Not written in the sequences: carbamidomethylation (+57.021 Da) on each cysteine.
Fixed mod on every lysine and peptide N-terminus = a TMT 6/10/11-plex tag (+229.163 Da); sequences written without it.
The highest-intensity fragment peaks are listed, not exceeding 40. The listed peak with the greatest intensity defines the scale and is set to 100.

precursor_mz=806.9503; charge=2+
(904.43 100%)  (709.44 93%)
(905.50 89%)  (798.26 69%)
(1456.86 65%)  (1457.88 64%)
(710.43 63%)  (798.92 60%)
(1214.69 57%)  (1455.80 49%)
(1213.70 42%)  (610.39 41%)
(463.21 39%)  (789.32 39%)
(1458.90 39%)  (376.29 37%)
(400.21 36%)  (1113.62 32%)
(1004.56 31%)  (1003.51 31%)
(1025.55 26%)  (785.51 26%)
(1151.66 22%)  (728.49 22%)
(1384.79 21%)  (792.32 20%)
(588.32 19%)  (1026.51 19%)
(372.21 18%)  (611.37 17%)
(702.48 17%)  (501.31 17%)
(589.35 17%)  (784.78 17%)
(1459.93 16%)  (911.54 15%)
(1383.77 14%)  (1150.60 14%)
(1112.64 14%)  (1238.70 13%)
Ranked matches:
1. GITSNSDVFSK, 0.99
Formula: C65[13C]8H119N15[15N]2O23
Share of listed intensity explained: 53%
Bonds covered: 9 of 10
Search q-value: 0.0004
Source protein: Protein disulfide-isomerase (P4hb, P04785)
Protein positions: 187-197
Taxon: Rattus norvegicus
Precursor neutral mass: 1611.886 Da
Order not fixed by the main ion series: G1-I2
Labelled peaks:
372.21,a2
376.29,y1
400.21,b2
463.21,y2
501.31,b3
588.32,b4
610.39,y3
611.37,y3+i
702.48,b5
709.44,y4
789.32,b6
798.26,prec-H2O^2
798.92,prec-NH3^2
904.43,b7
911.54,y6
1003.51,b8
1025.55,y7
1026.51,y7+i
1112.64,y8
1150.60,b9
1213.70,y9

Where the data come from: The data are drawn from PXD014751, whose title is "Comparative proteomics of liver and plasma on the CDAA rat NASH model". Sample: Rattus norvegicus. Experimental condition: strain: Han Wistar (RjHan:WI); time: 12 weeks on diet; diet: CDAA and CSAA animals mixed in one TMT plex. enzyme=trypsin. Instrument used: Orbitrap Fusion Lumos. Fragmentation used: CID. Low-resolution MS/MS; allow 0.5 m/z on fragment masses.